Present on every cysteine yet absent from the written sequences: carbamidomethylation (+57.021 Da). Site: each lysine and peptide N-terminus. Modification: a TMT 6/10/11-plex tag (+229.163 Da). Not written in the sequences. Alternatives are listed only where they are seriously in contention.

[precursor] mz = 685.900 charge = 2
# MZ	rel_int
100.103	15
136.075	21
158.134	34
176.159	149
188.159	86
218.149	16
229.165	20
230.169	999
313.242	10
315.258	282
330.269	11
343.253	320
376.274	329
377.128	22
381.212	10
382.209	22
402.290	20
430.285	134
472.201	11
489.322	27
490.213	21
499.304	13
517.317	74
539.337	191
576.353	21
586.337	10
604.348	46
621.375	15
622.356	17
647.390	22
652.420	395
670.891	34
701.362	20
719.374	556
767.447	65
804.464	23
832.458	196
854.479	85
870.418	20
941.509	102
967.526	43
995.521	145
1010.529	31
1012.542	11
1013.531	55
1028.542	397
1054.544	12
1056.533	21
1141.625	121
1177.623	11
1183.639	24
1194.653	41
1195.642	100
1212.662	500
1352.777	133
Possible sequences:
1. ISSSDLYK - very high
Matched intensity: 75%; Protein match: Peptidase S1 domain-containing protein (NEMVEDRAFT_v1g199428, A7RMT5); Residues: 161-168; Taxon: Nematostella vectensis; Measured neutral mass: 1369.785 Da
Explained peaks:
- 136.075: imm(Y)
- 230.169: whole tag
- 315.258: a1
- 343.253: b1
- 376.274: y1
- 377.128: int(SSSD)
- 402.290: a2
- 430.285: b2
- 489.322: a3
- 499.304: b3-H2O
- 517.317: b3
- 539.337: y2
- 576.353: a4
- 586.337: b4-H2O
- 604.348: b4
- 652.420: y3
- 701.362: b5-H2O
- 719.374: b5
- 767.447: y4
- 804.464: a6
- 832.458: b6
- 854.479: y5
- 941.509: y6
- 967.526: a7
- 995.521: b7
- 1010.529: y7-H2O
- 1028.542: y7

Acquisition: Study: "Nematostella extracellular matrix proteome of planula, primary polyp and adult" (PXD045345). Material from Nematostella vectensis was analysed. Sample details: material: decellularized mesoglea (extracellular matrix). The protein sample was treated with trypsin for digestion. Spectrometer: Q Exactive.